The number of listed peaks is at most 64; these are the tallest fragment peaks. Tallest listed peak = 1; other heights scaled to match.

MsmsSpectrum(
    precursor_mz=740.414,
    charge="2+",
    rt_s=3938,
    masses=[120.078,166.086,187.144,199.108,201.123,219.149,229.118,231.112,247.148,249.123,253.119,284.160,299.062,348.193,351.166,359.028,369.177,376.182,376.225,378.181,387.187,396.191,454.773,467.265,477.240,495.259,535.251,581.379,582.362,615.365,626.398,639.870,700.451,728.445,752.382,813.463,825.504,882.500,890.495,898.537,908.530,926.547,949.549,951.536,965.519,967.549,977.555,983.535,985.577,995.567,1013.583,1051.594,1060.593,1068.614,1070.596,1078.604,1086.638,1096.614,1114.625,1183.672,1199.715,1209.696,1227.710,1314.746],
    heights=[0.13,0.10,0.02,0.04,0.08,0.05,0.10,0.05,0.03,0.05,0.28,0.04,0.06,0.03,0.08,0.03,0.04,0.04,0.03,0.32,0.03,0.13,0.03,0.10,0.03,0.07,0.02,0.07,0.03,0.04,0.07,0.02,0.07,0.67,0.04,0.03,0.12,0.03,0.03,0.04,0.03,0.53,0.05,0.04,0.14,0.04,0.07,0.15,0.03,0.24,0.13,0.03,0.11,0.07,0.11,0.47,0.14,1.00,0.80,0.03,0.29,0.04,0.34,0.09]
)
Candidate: LPRTIFPTSTISF (prob. 99%)
Elemental formula: C70H110N16O19 | Theoretical neutral mass: 1478.8133 Da | Intensity explained: 65% | Bond coverage: 8 of 12 | Taxon: Homo sapiens | Measured neutral mass: 1478.813 Da | Order not shown by the fragments: L1-I5
Peaks accounted for: y1 166.086; y2 253.119; y7 752.382; b5 581.379; b6 728.445; b7 825.504; b8 926.547; b9 1013.583; b10 1114.625; b11 1227.710; b12 1314.746; y3-H2O 348.193; b8-H2O 908.530; b8-H2O 2+ 454.773; b9-H2O 995.567; b10-H2O 1096.614; b11-H2O 1209.696; a6 700.451; a10 1086.638; a11 1199.715; int(PT) 199.108; int(IS) 201.123; int(PTST) 387.187; int(PRTIF) 615.365; immonium F 120.078

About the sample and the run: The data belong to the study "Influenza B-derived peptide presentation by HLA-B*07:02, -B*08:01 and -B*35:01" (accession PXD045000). Species: Homo sapiens. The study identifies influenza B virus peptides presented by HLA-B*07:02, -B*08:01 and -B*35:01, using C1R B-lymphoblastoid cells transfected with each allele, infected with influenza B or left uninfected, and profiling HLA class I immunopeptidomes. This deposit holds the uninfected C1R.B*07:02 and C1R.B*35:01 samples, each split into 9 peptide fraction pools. Conditions of this sample: strain: C1R.B*07:02; material: B-lymphoblastoid cells; genotype: transfected with HLA-B*07:02; treatment: uninfected; extract: HLA class I peptides immunopurified with W6/32 antibody; fraction: pool 5. No protease was added before measurement. MS instrument: Q Exactive.